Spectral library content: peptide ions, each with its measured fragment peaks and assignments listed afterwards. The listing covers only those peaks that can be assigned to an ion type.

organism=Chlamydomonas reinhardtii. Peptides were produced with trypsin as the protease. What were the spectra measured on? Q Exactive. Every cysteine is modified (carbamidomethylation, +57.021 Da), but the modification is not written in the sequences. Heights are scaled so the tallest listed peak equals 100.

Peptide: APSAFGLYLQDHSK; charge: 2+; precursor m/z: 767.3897
309.159[25] "b4-H2O"
327.164[30] "b4"
371.206[13] "y3"
456.226[18] "b5-H2O"
573.301[11] "internal PSAFGL"
597.264[21] "y5-NH3"
604.309[16] "y10(2+)"
639.830[31] "y11(2+)"
727.372[19] "y6"
731.878[16] "y13(2+)"
873.407[21] "y7-NH3"
890.434[50] "y7"
1003.520[30] "y8"
1060.545[100] "y9"
1207.607[12] "y10"
Probability correct: 99%